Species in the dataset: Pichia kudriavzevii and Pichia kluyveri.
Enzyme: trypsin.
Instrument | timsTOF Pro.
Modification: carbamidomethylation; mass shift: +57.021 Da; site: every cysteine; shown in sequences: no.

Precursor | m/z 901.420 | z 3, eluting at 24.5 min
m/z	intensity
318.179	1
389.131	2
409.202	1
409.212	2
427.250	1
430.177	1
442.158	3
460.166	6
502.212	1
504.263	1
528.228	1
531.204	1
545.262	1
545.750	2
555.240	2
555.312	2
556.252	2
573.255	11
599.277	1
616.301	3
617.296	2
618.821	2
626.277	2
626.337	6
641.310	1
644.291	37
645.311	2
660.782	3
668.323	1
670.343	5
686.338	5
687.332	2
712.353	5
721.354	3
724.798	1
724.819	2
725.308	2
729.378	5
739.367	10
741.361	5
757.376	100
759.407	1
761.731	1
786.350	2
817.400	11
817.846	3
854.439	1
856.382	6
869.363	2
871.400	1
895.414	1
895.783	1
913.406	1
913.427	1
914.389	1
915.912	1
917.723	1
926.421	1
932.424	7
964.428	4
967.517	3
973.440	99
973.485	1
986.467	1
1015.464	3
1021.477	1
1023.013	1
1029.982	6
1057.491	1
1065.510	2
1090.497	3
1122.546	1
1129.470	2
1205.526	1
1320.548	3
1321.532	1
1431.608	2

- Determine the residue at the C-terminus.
  Lysine [K].

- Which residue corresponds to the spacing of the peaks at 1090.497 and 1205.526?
  Delta = 115.029; match: aspartate (D) (residue mass 115.027).

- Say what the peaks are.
  504.26 y4
817.40 y7
409.20 y7^2
932.42 y8
1090.50 y10
545.75 y10^2
1205.53 y11
1320.55 y12
660.78 y12^2
724.80 y13^2
817.85 y14^2
973.44 y17^2
1029.98 y18^2
1065.51 y19^2
460.17 b5
573.26 b6
644.29 b7
757.38 b8
854.44 b9
967.52 b10
1015.46 y9-18
915.91 y16-18^2
964.43 y17-18^2
1021.48 y18-17^2
442.16 b5-18
555.24 b6-18
626.28 b7-18
739.37 b8-18
545.26 a6
729.38 a8
895.41 prec-18^3
389.13 SDGE internal
741.36 PITWQD internal

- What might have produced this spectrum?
  1. ASDGEIAIPITWQDDGTDPTDDEIK, 0.99

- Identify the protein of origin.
  Multifunctional tryptophan biosynthesis protein (BOH78_4376, A0A1V2LHA2, Pichia kudriavzevii), residues 474 to 498 (shared; other genes: 3).

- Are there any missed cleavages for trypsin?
  Missed cleavages: none.